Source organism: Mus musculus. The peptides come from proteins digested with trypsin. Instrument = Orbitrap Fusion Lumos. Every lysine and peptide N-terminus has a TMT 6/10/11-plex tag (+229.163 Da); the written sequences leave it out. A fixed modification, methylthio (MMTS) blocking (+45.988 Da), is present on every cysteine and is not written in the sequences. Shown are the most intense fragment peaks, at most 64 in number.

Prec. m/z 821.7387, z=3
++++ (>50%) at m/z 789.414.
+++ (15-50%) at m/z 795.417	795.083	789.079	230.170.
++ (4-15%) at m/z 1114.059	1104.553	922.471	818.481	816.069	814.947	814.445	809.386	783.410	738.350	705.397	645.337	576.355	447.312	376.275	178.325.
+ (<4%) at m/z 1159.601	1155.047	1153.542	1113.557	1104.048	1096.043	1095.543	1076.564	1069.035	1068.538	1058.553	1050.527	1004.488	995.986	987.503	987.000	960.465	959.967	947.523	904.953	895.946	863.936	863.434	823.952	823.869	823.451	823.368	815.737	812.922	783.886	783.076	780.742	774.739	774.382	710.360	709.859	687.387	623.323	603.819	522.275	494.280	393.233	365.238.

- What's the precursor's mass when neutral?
  2462.194 Da = 3 × (m/z − 1.00728).

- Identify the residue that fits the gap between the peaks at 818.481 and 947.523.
  The observed gap, 129.042, agrees with the residue mass of glutamate (E), 129.043.

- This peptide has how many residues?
  Length: 16 residues.

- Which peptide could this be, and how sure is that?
  YETDAIQRT[Phospho]EELEEAK (0.99)

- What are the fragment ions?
  230.17  cleaved tag
365.24  a1
376.28  y1
393.23  b1
447.31  y2
494.28  a2
522.28  b2
576.36  y3
603.82  b8++
623.32  b3
645.34  b9-H3PO4++
687.39  y4-H2O
705.40  y4
709.86  b10-H3PO4++
710.36  a4
738.35  b4
774.38  b11-H3PO4++
789.08  p-H3PO4+++
809.39  b5
814.45  y12-H3PO4++
814.95  y12-H3PO4++ isotope
815.74  p-H2O+++
816.07  p-NH3+++
818.48  y5
823.37  b11++
823.87  b11++ isotope
863.43  y12++
863.94  y12++ isotope
922.47  b6
947.52  y6
959.97  b14-H3PO4++
960.47  b14-H3PO4++ isotope
987.00  y15-H3PO4++
987.50  y15-H3PO4++ isotope
1050.53  b7
1058.55  y7-H2O
1076.56  y7
1159.60  y8-H3PO4